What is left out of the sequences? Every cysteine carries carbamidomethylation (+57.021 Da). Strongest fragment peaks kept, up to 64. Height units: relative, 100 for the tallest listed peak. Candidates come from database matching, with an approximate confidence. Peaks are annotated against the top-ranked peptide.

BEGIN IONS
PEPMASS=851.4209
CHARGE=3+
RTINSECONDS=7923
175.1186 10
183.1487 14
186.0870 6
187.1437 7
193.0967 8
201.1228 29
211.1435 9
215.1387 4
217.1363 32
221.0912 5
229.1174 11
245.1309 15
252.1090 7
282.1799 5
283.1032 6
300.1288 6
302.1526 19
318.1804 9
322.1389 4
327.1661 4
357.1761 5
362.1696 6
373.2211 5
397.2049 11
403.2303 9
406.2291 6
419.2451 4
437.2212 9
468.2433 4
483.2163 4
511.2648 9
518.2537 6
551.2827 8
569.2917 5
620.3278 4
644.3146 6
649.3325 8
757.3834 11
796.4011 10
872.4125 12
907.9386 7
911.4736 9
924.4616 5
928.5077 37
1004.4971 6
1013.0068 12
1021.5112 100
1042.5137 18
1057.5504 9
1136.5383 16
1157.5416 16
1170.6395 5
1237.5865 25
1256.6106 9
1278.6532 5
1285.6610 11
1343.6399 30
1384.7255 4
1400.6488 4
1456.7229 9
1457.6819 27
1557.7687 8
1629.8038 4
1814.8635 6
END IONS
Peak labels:
201.1228 → a2
229.1174 → b2
282.1799 → int(PIA)
300.1288 → int(QGN)
302.1526 → y6-NH3++
357.1761 → b3
397.2049 → int(PIAN[Deamidated])
406.2291 → y4
468.2433 → int(PIAN[Deamidated]A)
569.2917 → int(PIAN[Deamidated]AT)
620.3278 → y6
757.3834 → y7
872.4125 → y8
907.9386 → y18++
1004.4971 → y20-NH3++
1013.0068 → y20++
1042.5137 → y10
1157.5416 → y11
1256.6106 → y12
1343.6399 → y13
1456.7229 → y14
1557.7687 → y15
1814.8635 → y18
Suggested sequence: DLQGNPIAN[Deamidated]ATISVDGIDHDVTSAK
Estimated confidence: 90%
Chemical formula: C107H174N30O42 | Bond coverage: 14 of 24 | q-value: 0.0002

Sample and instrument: Species sampled: Mus musculus. The sample: genotype: wild type. Digestion was done with trypsin. Spectra were acquired by HCD fragmentation; the instrument was Q Exactive Plus.